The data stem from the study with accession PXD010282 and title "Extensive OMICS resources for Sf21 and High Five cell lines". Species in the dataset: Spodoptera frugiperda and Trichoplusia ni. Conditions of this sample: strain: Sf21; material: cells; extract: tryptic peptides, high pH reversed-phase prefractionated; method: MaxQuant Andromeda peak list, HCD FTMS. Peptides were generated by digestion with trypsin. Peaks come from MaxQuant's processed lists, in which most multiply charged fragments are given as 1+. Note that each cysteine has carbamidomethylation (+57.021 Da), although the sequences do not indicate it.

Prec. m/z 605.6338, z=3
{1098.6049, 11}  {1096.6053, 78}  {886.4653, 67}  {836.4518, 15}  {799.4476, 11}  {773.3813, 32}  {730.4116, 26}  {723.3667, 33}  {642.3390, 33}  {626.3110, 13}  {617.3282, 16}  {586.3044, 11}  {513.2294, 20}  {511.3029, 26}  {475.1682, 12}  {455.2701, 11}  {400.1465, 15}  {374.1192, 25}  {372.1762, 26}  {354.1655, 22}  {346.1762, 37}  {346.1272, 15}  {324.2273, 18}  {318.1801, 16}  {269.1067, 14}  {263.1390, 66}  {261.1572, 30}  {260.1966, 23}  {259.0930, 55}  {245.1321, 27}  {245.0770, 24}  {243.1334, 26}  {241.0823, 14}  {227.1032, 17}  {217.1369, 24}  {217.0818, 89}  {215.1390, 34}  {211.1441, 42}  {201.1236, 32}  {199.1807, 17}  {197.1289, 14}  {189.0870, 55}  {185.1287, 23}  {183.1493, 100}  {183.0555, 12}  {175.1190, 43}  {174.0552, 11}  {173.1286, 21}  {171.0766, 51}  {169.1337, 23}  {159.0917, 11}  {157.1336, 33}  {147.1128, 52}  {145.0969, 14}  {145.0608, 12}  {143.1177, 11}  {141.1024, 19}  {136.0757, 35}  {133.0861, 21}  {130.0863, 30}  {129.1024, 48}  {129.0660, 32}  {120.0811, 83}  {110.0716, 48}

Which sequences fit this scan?
TDEELMPILMMHINK
Assignment confidence: 99%

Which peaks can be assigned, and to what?
- 110.0716: immonium H
- 129.1024: y1-H2O
- 130.0863: y1-NH3
- 147.1128: y1
- 189.0870: a2
- 217.0818: b2
- 261.1572: y2
- 324.2273: internal PIL
- 346.1272: b3
- 354.1655: internal EEL-H2O
- 372.1762: internal EEL
- 374.1192: internal DEE
- 400.1465: internal MMH
- 455.2701: internal LMPI
- 475.1682: b4
- 511.3029: y4
- 513.2294: internal LMMH
- 642.3390: y5
- 723.3667: internal PILMMH
- 773.3813: y6
- 886.4653: y7
- 1096.6053: y9

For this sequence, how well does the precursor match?
+1.1 ppm, based on a calculated m/z of 605.6332.

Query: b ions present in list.
b2, b3 and b4.

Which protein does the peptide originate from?
Uncharacterized protein LOC118280388 (LOC118280388, A0A9R0E2Q2, Spodoptera frugiperda), residues 461 to 475; number of other genes with the same peptide: 1.

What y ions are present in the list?
y1, y2, y4, y5, y6, y7 and y9.